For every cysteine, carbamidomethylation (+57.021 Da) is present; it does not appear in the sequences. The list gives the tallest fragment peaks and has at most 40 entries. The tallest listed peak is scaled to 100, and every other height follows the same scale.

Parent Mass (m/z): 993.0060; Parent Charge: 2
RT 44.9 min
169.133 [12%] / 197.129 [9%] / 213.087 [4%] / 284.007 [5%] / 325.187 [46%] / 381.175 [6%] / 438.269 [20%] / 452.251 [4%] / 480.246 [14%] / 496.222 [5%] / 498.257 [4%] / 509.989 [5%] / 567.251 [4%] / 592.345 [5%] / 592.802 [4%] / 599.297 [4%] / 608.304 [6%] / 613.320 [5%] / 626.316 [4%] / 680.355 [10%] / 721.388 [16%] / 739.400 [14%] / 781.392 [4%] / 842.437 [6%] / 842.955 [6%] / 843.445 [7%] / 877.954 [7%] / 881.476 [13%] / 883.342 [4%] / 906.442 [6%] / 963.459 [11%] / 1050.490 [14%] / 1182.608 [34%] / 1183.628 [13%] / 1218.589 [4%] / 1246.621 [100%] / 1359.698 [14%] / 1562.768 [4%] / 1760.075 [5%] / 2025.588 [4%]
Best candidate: ETAPVQLPVSGPELAAM[+15.9949]MK
Assignment confidence: possible
Other possibilities: ETAPVQLPVSGPELAAMM[+15.9949]K (possible)
Ion assignments (best match):
169.133 → internal PV-CO
197.129 → internal PV
213.087 → b2-H2O
325.187 → internal PVQ
381.175 → b4-H2O
438.269 → internal PVQL
480.246 → b5-H2O
496.222 → y4
498.257 → b5
608.304 → b6-H2O
626.316 → b6
680.355 → y6
721.388 → b7-H2O
739.400 → b7
842.437 → y16++
877.954 → y17++
906.442 → y8
963.459 → y9
1050.490 → y10
1246.621 → y12
1359.698 → y13

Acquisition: The specimen is from Homo sapiens. Protein digestion was performed with trypsin. These are HCD spectra.